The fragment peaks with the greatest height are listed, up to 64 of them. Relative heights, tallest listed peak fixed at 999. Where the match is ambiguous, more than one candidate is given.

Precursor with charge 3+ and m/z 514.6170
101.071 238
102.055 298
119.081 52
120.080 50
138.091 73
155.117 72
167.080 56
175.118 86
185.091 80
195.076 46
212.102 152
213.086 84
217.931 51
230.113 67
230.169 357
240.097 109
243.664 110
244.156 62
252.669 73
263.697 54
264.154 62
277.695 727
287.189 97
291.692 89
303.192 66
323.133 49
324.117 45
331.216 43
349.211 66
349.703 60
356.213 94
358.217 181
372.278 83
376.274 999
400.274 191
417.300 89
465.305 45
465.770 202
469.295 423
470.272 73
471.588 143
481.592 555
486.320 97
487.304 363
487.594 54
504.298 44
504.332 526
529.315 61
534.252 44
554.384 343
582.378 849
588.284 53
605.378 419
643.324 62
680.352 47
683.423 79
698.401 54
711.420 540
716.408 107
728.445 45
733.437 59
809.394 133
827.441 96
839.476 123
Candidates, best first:
  (+229.16)-GLS(+79.97)IEQTQK(+229.16): almost certain
Elemental formula: C58[13C]8H115N14[15N]2O23P | Theoretical neutral mass: 1540.8268 Da | Error: +1.6 ppm | Backbone bonds with an ion: 7 of 8 | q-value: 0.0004 | Source protein: MTSS I-BAR domain containing 2a isoform X1 (mtss1la, A0A8M3AJH9) | Organism: Danio rerio | Neutral mass: 1540.829 Da | Order not shown by the fragments: S3-I4
Fragment annotation: immonium Q at 101.07 | immonium E at 102.06 | internal-QT-H2O at 212.10 | internal-QT at 230.11 | cleaved tag at 230.17 | y2-NH3 2+ at 244.16 | y2 2+ at 252.67 | b1 at 287.19 | y3 2+ at 303.19 | y4-H2O 2+ at 358.22 | a2 at 372.28 | y1 at 376.27 | b2 at 400.27 | b3-H3PO4 at 469.30 | y2-H2O at 486.32 | y2-NH3 at 487.30 | y2 at 504.33 | b4-H3PO4 at 582.38 | y3 at 605.38 | b4 at 680.35 | b5-H3PO4 at 711.42 | y4-NH3 at 716.41 | y4 at 733.44 | b5 at 809.39 | b6-H3PO4 at 839.48

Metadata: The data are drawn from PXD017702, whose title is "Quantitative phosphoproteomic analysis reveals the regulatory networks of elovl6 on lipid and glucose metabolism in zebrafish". Sample organism: Danio rerio. enzyme=trypsin. Data were collected with HCD fragmentation on Q Exactive Plus.